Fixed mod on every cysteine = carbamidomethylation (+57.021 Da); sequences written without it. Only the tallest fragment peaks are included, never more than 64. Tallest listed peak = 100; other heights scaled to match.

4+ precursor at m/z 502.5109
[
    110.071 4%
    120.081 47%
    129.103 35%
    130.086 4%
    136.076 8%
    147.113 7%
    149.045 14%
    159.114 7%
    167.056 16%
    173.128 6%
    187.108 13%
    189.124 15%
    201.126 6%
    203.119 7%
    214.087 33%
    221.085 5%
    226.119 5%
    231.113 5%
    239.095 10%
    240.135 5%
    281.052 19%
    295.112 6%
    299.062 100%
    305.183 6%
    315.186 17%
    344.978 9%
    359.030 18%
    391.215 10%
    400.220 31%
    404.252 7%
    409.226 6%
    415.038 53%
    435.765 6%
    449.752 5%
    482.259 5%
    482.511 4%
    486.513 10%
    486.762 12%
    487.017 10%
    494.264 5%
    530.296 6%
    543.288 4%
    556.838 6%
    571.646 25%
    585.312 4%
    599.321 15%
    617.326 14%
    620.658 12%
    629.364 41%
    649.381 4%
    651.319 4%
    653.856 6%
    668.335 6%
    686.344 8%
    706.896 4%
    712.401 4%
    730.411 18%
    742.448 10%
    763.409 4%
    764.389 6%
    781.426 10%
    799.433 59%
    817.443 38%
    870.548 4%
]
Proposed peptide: FM(+15.99)GDKDGQLEKLPQVSAK, probability 99%
Formula: C87H143N23O29S; Precursor error: +0.1 ppm; Share of listed intensity explained: 31%; Species: Homo sapiens; Observed mass: 2006.014 Da; Peptide ends: one end was not made by the enzyme; Order taken from the database: G3-K5, G7-Q8, L9-E10, P13-Q14, S16-A17
Ions assigned: y1+ = 147.11 | y3+ = 305.18 | y4+ = 404.25 | y6+ = 629.36 | y6++ = 315.19 | y7+ = 742.45 | y8+ = 870.55 | y10++ = 556.84 | y12++ = 649.38 | y13++ = 706.90 | y16+++ = 571.65 | y17+++ = 620.66 | b2+ = 295.11 | y1-H2O+ = 129.10 | y1-NH3+ = 130.09 | y2-NH3+ = 201.13 | b2-CH4SO+ = 231.11 | prec-CH4SO++++ = 486.51 | imm. F = 120.08 | prec-CH4SO++++ M+1 = 486.76 | prec-CH4SO++++ M+2 = 487.02

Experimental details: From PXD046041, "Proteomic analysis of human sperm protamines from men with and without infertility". Sample source (organism): Homo sapiens. Experimental condition: material: sperm; extract: acid-extracted protamines, gel bands of protamine 1 and 2. Digestion protease: chymotrypsin. The peptides were measured on Orbitrap Fusion Lumos.